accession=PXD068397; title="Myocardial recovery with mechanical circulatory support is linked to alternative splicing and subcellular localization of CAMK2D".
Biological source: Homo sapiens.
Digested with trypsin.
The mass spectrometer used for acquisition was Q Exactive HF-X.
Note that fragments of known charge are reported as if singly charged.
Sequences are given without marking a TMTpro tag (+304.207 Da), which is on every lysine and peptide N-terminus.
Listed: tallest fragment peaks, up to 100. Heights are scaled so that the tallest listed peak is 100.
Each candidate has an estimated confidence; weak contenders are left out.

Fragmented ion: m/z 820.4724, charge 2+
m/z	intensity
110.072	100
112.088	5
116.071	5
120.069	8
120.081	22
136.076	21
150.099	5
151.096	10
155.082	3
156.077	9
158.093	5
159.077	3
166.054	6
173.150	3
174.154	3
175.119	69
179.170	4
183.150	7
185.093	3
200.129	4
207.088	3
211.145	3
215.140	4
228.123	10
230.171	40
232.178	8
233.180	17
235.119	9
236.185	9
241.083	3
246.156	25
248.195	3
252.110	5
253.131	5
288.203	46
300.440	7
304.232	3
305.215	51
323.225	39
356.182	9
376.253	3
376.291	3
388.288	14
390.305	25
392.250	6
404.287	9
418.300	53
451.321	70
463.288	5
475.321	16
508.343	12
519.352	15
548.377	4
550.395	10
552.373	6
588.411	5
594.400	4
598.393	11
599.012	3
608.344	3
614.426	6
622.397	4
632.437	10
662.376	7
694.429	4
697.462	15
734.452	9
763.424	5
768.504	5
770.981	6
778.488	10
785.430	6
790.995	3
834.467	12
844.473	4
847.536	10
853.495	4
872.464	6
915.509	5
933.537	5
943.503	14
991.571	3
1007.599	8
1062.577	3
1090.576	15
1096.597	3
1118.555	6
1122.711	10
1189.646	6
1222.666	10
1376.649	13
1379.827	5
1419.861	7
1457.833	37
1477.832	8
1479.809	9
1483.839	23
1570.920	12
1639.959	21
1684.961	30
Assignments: F immonium (120.081) | a1+ (390.305) | b1+ (418.300) | y1+ (451.321) | b2+ (475.321) | y2+ (550.395) | a3+ (594.400) | b3+ (622.397) | y3+ (697.462) | y4+ (768.504) | b4+ (785.430) | a5+ (844.473) | b5+ (872.464) | a6+ (915.509) | b6+ (943.503) | a7+ (1062.577) | b7+ (1090.576) | b8+ (1189.646) | y8+ (1222.666) | parent+ (1639.959)
Sequence: LGFM[+31.9898]SAFVK
How sure: 90%
Modifications: dioxidation on M4
Chemical formula: C64[13C]14H124N12[15N]4O19S
Matched intensity: 25%
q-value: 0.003
From protein: Dihydrolipoyllysine-residue succinyltransferase component of 2-oxoglutarate dehydrogenase complex, mitochondrial (DLST, P36957)
Position in protein: 278-286
Species: Homo sapiens
Neutral mass: 1638.930 Da